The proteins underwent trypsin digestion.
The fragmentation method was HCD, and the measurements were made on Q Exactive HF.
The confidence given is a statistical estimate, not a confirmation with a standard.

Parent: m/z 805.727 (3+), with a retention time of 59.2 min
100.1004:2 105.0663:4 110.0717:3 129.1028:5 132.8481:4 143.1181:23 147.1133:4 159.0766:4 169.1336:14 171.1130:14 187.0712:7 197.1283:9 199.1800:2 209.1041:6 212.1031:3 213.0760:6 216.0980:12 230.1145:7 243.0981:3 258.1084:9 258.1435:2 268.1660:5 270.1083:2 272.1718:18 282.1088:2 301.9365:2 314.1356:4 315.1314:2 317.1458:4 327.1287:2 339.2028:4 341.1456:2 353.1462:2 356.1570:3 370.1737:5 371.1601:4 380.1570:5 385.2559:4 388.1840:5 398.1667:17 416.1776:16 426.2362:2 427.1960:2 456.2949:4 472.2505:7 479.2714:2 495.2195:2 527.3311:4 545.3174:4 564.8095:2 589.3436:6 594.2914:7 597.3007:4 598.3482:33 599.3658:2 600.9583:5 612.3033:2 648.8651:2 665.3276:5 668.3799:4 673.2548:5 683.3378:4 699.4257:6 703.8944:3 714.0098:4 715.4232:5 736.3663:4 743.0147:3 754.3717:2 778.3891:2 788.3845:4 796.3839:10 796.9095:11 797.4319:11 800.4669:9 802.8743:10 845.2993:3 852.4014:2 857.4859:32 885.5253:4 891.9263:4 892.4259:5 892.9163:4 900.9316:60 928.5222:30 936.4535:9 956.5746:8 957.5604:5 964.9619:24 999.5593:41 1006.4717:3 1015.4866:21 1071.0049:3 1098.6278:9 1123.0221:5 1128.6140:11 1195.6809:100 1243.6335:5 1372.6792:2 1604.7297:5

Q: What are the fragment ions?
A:
  129.1028 y1-H2O
  143.1181 a2
  147.1133 y1
  171.1130 b2
  212.1031 TGA-H2O internal
  230.1145 TGA internal
  258.1435 b3
  268.1660 APV internal
  317.1458 SQT internal
  545.3174 y5
  564.8095 y12²⁺
  597.3007 b7-H2O
  673.2548 PVCEED internal
  715.4232 y7
  802.8743 y16²⁺
  852.4014 y17²⁺
  885.5253 y9
  891.9263 y18-H2O²⁺
  892.4259 y18-NH3²⁺
  900.9316 y18²⁺
  936.4535 y19²⁺
  956.5746 y10
  964.9619 y20²⁺
  1006.4717 y21-H2O²⁺
  1015.4866 y21²⁺
  1071.0049 y22-NH3²⁺
  1123.0221 y23²⁺
  1128.6140 y12
  1243.6335 y13
  1372.6792 y14
  1604.7297 y16

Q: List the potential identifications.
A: GISQTGAPVCEEDGDAGLGIRQGGK (confidence 0.99)

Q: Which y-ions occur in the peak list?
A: y1, y5, y7, y9, y10, y12, y13, y14, y16, y17, y18, y19, y20, y21 and y23.